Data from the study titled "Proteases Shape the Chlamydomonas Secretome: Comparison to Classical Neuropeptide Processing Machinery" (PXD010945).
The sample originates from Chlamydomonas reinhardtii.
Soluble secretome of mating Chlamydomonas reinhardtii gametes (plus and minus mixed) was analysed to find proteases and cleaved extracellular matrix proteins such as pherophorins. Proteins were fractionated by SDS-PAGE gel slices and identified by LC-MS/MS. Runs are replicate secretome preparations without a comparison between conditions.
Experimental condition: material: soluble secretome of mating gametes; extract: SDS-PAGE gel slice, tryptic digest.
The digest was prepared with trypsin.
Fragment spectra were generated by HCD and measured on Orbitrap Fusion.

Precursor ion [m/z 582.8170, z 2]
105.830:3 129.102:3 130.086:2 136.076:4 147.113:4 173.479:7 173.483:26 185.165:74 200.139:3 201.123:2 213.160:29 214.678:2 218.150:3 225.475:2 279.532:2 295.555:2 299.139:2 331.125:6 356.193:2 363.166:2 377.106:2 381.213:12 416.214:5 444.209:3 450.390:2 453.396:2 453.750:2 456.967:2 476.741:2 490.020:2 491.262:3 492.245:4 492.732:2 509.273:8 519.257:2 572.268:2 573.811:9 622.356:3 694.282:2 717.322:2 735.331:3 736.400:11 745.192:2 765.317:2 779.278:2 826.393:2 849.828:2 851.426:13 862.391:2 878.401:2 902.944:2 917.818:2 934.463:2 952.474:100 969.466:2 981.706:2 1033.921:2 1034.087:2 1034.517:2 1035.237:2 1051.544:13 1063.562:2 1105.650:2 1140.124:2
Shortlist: {"IVTDNIQYAK": "99%"}
Modified residues: none
Formula: C52H85N13O17
Theoretical neutral mass: 1163.6186 Da
Intensity explained: 75%
From protein: Nop domain-containing protein (CHLRE_10g441400v5, A0A2K3DAI9)
Location: 196-205
Taxon: Chlamydomonas reinhardtii
Precursor neutral mass: 1163.619 Da
Order not fixed by the main ion series: none
Assignments: 129.102 is y1-H2O+ | 130.086 is y1-NH3+ | 136.076 is immonium Y | 147.113 is y1+ | 185.165 is a2+ | 200.139 is y2-H2O+ | 201.123 is y2-NH3+ | 213.160 is b2+ | 218.150 is y2+ | 331.125 is internal-TDN | 356.193 is internal-NIQ | 363.166 is internal-QYA | 381.213 is y3+ | 444.209 is internal-TDNI | 476.741 is y8++ | 491.262 is y4-H2O+ | 492.245 is y4-NH3+ | 509.273 is y4+ | 519.257 is internal-NIQY | 573.811 is parent-H2O++ | 622.356 is y5+ | 736.400 is y6+ | 851.426 is y7+ | 934.463 is y8-H2O+ | 952.474 is y8+ | 1034.517 is y9-NH3+ | 1051.544 is y9+